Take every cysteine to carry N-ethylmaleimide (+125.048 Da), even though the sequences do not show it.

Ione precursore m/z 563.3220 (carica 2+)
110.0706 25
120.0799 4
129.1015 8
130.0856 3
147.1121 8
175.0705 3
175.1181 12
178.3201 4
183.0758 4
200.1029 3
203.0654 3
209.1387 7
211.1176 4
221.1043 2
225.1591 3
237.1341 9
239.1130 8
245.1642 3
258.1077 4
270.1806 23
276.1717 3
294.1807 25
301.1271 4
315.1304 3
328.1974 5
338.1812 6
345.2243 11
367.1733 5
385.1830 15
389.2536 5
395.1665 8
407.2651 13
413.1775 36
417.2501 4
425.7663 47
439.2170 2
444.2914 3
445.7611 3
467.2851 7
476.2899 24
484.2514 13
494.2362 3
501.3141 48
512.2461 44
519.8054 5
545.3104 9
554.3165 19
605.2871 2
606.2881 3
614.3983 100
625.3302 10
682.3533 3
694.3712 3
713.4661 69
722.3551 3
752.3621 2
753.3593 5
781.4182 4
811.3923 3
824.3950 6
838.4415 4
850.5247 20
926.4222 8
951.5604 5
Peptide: SSTHVIGVGIR
Estimated confidence: 99%
Modifications: none; Molecular formula: C48H84N16O15; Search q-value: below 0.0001; Neutral mass: 1124.629 Da; Specificity: one end was not made by the enzyme; Residues the ladder does not order: none
Fragment annotation: 110.07 imm. H | 175.07 b2 | 175.12 y1 | 209.14 int. HV-CO | 211.12 int. TH-CO | 221.10 int. TH-H2O | 237.13 int. HV | 239.11 int. TH | 258.11 b3-H2O | 270.18 int. VIG | 328.20 y3-NH3 | 338.18 int. THV | 345.22 y3 | 385.18 a4 | 395.17 b4-H2O | 413.18 b4 | 417.25 y8-NH3^2 | 425.77 y8^2 | 444.29 y4 | 467.29 y9-H2O^2 | 476.29 y9^2 | 484.25 a5 | 494.24 b5-H2O | 501.31 y5 | 512.25 b5 | 519.81 y10^2 | 554.32 precursor-H2O^2 | 614.40 y6 | 625.33 b6 | 682.35 b7 | 713.47 y7 | 781.42 b8 | 838.44 b9 | 850.52 y8

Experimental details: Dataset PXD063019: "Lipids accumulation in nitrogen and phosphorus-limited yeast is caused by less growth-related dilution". Organisms in this study: Yarrowia lipolytica and Rhodotorula toruloides. Sample conditions: strain: IFO0880; material: cells; method: label-free data-dependent acquisition, Orbitrap Fusion Lumos. Protein cleavage by trypsin. Precursor fragmentation: HCD.